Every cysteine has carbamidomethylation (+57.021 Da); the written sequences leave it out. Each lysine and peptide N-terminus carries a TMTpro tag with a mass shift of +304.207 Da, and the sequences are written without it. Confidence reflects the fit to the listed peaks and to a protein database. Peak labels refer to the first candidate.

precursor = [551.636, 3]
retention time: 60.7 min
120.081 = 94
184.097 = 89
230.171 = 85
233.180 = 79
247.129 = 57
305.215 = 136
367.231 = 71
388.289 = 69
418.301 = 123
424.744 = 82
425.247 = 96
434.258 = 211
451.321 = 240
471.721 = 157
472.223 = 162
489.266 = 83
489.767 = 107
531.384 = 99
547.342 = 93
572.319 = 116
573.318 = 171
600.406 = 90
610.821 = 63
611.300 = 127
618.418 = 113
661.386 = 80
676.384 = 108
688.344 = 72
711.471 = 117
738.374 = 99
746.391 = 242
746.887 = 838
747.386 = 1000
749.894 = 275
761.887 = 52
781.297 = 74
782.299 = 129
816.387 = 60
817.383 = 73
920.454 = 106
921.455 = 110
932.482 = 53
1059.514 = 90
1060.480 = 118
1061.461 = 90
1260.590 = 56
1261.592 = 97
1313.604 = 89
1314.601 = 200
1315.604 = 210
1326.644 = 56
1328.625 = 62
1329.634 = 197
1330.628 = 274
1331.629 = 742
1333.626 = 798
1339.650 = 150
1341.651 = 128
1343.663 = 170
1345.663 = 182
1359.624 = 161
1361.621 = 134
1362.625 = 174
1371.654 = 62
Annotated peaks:
451.321: y1 +K
711.471: y3 +FI
424.744: y4(2+) +D[Cation:Na]
489.266: y5(2+) +E
434.258: b1 +E
547.342: b2 +L
676.384: b3 +E
120.081: imm. F
305.215: cleaved tag
Assignment: ELEEDFIK + a sodium ion in place of a proton (+21.982 Da) (site open)
Estimated confidence: 40%
Could also be: something else (confidence 60%)

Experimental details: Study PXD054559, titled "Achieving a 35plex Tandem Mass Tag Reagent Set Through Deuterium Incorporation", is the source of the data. Material from Homo sapiens was analysed. The sample: material: cells. The proteins had been digested by trypsin. Fragmented using HCD.